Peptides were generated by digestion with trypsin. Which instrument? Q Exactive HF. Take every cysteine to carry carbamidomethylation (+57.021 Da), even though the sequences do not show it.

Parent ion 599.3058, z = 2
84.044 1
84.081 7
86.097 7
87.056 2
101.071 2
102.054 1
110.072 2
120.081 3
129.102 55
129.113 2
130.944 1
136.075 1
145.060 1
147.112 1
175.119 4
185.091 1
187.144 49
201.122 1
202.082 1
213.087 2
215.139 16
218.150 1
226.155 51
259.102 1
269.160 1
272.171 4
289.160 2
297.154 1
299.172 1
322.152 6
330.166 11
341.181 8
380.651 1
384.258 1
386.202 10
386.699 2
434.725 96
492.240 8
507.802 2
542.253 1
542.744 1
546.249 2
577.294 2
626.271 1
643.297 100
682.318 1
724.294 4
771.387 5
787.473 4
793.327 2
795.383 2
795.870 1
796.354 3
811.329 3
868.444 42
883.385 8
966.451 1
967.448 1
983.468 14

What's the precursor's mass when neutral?
That works out to 1196.597 Da: (m/z − 1.00728) × 2.

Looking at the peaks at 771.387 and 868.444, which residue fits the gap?
Here the gap is 97.057, a match for proline (P) with its residue mass of 97.053.

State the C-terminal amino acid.
Residue: arginine (R).

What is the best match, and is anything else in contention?
TIDPKPCNPR (confidence 99%)

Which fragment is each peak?
175.119 y1
272.171 y2
546.249 y4
643.297 y5
322.152 y5(2+)
771.387 y6
386.202 y6(2+)
868.444 y7
434.725 y7(2+)
983.468 y8
492.240 y8(2+)
215.139 b2
330.166 b3
626.271 y5-NH3
966.451 y8-NH3
187.144 a2
185.091 DP-CO internal
213.087 DP internal
226.155 PK internal
341.181 DPK internal
84.081 imm(K-NH3)
86.097 imm(L/I)
87.056 imm(N)
129.113 imm(R)
967.448 y8-NH3 iso1

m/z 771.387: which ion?
Ion: y6. m/z: 771.387. Corresponds to the last 6 residues (KPCNPR), charge 1+.

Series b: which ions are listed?
b2 and b3.

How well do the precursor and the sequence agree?
The computed m/z is 599.3059; the error is therefore -0.1 ppm.

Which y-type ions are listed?
y1, y2, y4, y5, y6, y7 and y8.